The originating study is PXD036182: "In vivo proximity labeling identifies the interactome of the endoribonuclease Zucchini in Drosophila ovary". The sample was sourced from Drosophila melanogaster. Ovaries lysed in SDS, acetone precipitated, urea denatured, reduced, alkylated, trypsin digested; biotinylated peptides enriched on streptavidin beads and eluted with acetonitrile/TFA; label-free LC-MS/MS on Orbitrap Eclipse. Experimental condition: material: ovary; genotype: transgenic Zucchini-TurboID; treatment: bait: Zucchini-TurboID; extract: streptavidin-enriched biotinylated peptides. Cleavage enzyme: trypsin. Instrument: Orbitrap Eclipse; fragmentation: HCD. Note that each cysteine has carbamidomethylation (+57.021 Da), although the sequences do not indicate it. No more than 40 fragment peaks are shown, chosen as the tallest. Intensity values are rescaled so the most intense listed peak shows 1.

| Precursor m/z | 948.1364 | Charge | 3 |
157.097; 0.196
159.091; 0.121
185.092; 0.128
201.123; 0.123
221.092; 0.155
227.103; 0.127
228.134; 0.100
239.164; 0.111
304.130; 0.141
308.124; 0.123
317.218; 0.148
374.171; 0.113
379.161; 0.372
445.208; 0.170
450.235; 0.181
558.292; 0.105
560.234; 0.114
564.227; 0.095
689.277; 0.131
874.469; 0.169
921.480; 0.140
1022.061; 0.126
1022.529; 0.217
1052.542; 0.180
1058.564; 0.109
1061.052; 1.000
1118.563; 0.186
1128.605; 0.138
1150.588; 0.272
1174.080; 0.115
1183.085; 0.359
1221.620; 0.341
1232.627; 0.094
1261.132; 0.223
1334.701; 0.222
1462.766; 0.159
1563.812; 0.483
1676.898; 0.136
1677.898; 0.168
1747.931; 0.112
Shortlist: {"ASYGVEDPEFAITQLAQTTMRSELGK": "99%"}
Modified residues: none
Monoisotopic mass: 2841.3855 Da
Error: +0.7 ppm
Share of listed intensity explained: 81%
Cleavages seen: 15 of 25
Organism: Drosophila melanogaster
Observed mass: 2841.387 Da
Stretches of unproven order: A1-Y3, P8-F10, T19-E23, L24-K26
Peak labels:
y19++: 1061.052
y14: 1563.812
b4: 379.161
y21++: 1183.085
y11: 1221.620
y10: 1150.588
y23++: 1261.132
y12: 1334.701
y9: 1022.529
GV internal: 157.097
y20++: 1118.563
y19-NH3++: 1052.542
PEFA internal: 445.208
y16++: 874.469
y15 isotope: 1677.898
y13: 1462.766
YG internal: 221.092
y3: 317.218
b3-H2O: 304.130
y8: 921.480
y15: 1676.898
PE internal: 227.103
SYG internal: 308.124
y21-H2O++: 1174.080
PEF internal: 374.171
y16: 1747.931
PEFAI internal: 558.292
y22++: 1232.627